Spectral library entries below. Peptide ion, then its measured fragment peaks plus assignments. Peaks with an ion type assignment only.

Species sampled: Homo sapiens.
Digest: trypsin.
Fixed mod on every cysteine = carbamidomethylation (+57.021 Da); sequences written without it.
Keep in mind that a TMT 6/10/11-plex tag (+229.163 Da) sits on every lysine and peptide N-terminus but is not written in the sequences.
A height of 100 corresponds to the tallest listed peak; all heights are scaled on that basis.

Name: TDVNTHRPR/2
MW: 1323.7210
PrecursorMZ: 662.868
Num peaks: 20
110.072 29 H immonium
112.087 19 R-NH3 immonium
175.119 24 y1
230.170 52 cleaved tag
254.161 10 y2-H2O
255.144 15 y2-NH3
272.172 59 y2
303.223 12 a1
331.217 16 b1
440.250 9 y7++
446.244 100 b2
545.313 15 b3
654.356 48 parent-NH3++
659.356 24 b4
732.408 11 a5
742.392 14 b5-H2O
760.406 24 b5
862.468 25 y7-NH3
879.492 28 y7
1036.536 9 b7-NH3
Est. probability: 0.99

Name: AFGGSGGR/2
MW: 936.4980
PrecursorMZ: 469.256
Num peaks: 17
112.087 26 R-NH3 immonium
120.081 16 F immonium
158.092 52 y1-NH3
175.119 55 y1
215.112 5 y2-NH3
230.170 100 cleaved tag
272.133 6 y3-NH3
273.212 22 a1
301.207 30 b1
448.278 16 b2
490.237 7 y6
505.300 20 b3
562.318 29 b4
621.355 6 a5
637.301 26 y7
649.353 16 b5
706.375 14 b6
Est. probability: 0.99

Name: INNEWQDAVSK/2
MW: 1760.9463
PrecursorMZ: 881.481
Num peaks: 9
230.170 100 cleaved tag
315.259 36 a1
343.252 16 b1
376.275 31 y1
463.309 46 y2
571.347 8 b3
633.409 36 y4
700.386 18 b4
1129.538 18 b7
Est. probability: 0.99